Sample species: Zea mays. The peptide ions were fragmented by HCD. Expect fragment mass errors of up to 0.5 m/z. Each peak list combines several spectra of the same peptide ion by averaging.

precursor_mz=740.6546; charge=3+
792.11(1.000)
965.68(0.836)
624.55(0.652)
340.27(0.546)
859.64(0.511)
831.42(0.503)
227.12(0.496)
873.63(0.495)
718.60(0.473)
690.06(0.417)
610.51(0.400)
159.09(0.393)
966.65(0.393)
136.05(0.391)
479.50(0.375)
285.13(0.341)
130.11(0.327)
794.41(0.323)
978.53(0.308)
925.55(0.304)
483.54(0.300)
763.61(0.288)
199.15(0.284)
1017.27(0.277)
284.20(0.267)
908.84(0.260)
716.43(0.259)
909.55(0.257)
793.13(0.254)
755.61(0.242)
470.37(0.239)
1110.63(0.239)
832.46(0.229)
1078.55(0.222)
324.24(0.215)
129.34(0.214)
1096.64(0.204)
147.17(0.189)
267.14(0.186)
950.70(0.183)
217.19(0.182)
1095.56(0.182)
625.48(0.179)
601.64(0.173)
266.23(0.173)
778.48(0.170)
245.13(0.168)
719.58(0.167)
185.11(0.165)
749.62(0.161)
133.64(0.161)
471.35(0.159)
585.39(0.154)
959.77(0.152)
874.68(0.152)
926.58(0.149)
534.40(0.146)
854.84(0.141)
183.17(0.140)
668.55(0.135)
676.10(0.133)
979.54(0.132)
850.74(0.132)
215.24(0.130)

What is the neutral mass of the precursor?
(m/z − 1.00728) × 3 = 2218.942 Da.

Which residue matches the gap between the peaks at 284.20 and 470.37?
Gap 186.17: tryptophan (W), residue mass 186.08.

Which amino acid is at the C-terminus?
Lysine (K)

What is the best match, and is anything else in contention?
WDPLHETTDFFDMDWHK (very high, 99%)

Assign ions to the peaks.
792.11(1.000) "?"
965.68(0.836) "?"
624.55(0.652) "?"
340.27(0.546) "?"
859.64(0.511) "?"
831.42(0.503) "y6"
227.12(0.496) "?"
873.63(0.495) "?"
718.60(0.473) "?"
690.06(0.417) "?"
610.51(0.400) "?"
159.09(0.393) "imm W"
966.65(0.393) "?"
136.05(0.391) "?"
479.50(0.375) "?"
285.13(0.341) "?"
130.11(0.327) "?"
794.41(0.323) "?"
978.53(0.308) "y7"
925.55(0.304) "?"
483.54(0.300) "?"
763.61(0.288) "?"
199.15(0.284) "?"
1017.27(0.277) "?"
284.20(0.267) "y2"
908.84(0.260) "?"
716.43(0.259) "y5"
909.55(0.257) "?"
793.13(0.254) "?"
755.61(0.242) "?"
470.37(0.239) "y3"
1110.63(0.239) "?"
832.46(0.229) "y6 13C"
1078.55(0.222) "?"
324.24(0.215) "?"
129.34(0.214) "?"
1096.64(0.204) "?"
147.17(0.189) "y1"
267.14(0.186) "y2-NH3"
950.70(0.183) "?"
217.19(0.182) "?"
1095.56(0.182) "b9"
625.48(0.179) "?"
601.64(0.173) "?"
266.23(0.173) "y2-H2O"
778.48(0.170) "b6"
245.13(0.168) "?"
719.58(0.167) "?"
185.11(0.165) "?"
749.62(0.161) "?"
133.64(0.161) "?"
471.35(0.159) "?"
585.39(0.154) "y4"
959.77(0.152) "?"
874.68(0.152) "?"
926.58(0.149) "?"
534.40(0.146) "?"
854.84(0.141) "y13++"
183.17(0.140) "?"
668.55(0.135) "?"
676.10(0.133) "?"
979.54(0.132) "y7 13C"
850.74(0.132) "?"
215.24(0.130) "?"